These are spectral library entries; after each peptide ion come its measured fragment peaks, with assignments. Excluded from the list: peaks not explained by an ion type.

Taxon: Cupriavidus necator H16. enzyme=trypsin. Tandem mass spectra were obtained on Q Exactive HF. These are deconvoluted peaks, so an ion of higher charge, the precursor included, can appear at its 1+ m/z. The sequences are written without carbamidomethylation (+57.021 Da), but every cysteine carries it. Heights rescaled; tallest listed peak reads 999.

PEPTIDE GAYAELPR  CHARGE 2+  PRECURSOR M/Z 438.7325
101.072	145	a2+
129.066	47	b2+
136.076	999	immonium Y
158.093	62	y1-NH3+
175.119	77	y1+
255.145	134	y2-NH3+
272.171	48	y2+
292.131	31	b3+
385.256	95	y3+
514.299	123	y4+
585.335	215	y5+
How sure: 0.99

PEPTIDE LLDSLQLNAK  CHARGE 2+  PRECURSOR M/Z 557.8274
101.072	104	immonium Q
129.103	121	y1-H2O+
130.087	59	y1-NH3+
147.113	89	y1+
199.181	999	a2+
201.123	57	y2-NH3+
203.067	58	int DS
214.156	27	int LQ-CO
218.150	84	y2+
227.176	189	b2+
228.135	37	int LN
229.119	56	int LD
242.150	113	int LQ
298.139	130	int LDS-H2O
315.166	75	y3-NH3+
316.150	82	int LDS
329.181	32	int SLQ
332.193	190	y3+
342.202	43	b3+
411.223	26	b4-H2O+
444.208	92	int DSLQ
445.278	116	y4+
573.335	82	y5+
686.418	47	y6+
773.453	116	y7+
871.456	30	y8-NH3+
888.479	412	y8+
1001.568	42	y9+
How sure: 0.99

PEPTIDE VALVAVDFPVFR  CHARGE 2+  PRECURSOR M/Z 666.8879
120.081	110	immonium F
143.118	407	a2+
157.133	80	int AL-CO
171.113	999	b2+
175.119	117	y1+
185.129	104	int AL
185.165	264	int LV-CO
213.160	102	int LV
284.196	578	b3+
355.232	162	int ALVA
383.267	68	b4+
454.302	109	b5+
518.306	131	y4+
780.401	183	y6+
879.466	185	y7+
950.514	509	y8+
1049.573	154	y9+
1162.643	82	y10+
How sure: 0.99

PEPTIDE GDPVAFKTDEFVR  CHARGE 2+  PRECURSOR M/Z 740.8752
120.081	123	immonium F
158.093	56	y1-NH3+
169.134	999	int PV-CO
173.056	46	b2+
175.119	299	y1+
191.118	77	int AF-CO
197.129	511	int PV
219.113	39	int AF
268.165	426	int PVA
270.109	453	b3+
274.188	39	y2+
276.170	51	int FK
341.183	108	a4+
369.178	109	b4+
415.234	64	int PVAF
421.257	81	y3+
440.214	196	b5+
550.299	269	y4+
665.322	74	y5+
766.372	396	y6+
894.470	404	y7+
1041.537	441	y8+
1112.576	705	y9+
1211.633	86	y10+
1308.695	210	y11+
1480.742	106	precursor+
How sure: 0.99